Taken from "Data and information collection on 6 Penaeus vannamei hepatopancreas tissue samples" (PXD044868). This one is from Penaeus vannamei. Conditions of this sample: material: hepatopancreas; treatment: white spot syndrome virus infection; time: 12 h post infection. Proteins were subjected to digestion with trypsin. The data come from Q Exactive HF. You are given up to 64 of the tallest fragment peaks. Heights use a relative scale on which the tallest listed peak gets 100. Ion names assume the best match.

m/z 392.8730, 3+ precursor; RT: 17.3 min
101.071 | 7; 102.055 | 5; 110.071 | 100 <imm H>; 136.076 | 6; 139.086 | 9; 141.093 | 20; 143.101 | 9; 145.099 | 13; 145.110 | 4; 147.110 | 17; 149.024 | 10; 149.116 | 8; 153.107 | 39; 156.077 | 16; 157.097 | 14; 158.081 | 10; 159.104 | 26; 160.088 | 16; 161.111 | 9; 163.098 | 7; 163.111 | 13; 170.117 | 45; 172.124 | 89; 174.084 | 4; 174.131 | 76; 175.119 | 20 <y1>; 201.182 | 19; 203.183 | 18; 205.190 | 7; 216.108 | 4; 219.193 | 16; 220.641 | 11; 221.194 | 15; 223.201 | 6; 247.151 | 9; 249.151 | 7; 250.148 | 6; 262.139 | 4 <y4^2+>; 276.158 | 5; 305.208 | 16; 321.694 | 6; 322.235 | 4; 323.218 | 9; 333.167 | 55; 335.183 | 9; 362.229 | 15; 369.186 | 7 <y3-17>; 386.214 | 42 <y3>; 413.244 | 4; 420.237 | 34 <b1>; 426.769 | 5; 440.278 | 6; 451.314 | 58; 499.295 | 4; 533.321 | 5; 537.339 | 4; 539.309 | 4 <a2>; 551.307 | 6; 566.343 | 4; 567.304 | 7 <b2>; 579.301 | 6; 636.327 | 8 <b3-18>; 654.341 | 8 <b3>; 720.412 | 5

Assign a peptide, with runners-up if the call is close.
[iTRAQ8plex]-DFSHPNR - fairly confident

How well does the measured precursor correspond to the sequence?
Theoretical m/z 392.8736; mass error -1.6 ppm.

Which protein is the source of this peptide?
Beta-1,3-glucan-binding protein (P81182), residues 798 to 804; it is shared, with other genes numbering 2.

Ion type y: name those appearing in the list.
y1, y3 and y4.

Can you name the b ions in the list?
b1, b2 and b3.